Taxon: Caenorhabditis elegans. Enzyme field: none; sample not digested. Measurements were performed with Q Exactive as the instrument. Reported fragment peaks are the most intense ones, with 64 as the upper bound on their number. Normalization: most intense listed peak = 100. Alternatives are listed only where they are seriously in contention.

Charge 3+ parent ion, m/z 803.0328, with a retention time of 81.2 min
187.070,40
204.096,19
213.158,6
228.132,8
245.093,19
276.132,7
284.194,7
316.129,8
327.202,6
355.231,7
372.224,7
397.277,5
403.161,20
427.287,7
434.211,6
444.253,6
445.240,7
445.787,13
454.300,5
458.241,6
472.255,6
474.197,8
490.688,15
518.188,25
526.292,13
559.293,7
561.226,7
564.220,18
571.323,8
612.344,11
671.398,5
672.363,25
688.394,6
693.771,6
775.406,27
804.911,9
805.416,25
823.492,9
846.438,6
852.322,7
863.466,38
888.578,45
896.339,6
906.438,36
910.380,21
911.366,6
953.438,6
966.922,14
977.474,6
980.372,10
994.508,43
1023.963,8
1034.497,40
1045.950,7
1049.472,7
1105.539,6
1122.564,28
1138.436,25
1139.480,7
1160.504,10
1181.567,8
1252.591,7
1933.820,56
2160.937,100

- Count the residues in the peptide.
  The peptide has 21 residues.

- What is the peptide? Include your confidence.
  SAPM[+15.9949]ASDYGNQFQMYNRLIDA-[-0.9840] (prob. 98%)

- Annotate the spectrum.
  204.096 y2; 863.466 y7; 994.508 y8; 1122.564 y9; 403.161 b4; 474.197 b5; 561.226 b6; 896.339 b9; 1138.436 b11; 1045.950 b18^2; 846.438 y7-NH3; 977.474 y8-NH3; 1105.539 y9-NH3; 228.132 a3; 316.129 APM[+15.9949] internal; 434.211 YNR internal; 518.188 PM[+15.9949]ASD internal

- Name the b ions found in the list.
  b4, b5, b6, b9, b11 and b18.

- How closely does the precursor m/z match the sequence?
  Calculated m/z: 803.0317; error: +1.4 ppm.

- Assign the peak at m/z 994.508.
  The m/z 994.508 peak is y8, meaning the last 8 residues (MYNRLIDA), charge 1+.

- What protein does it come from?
  Neuropeptide-like peptide 11 (nlp-11, Q09367), residues 83 to 103.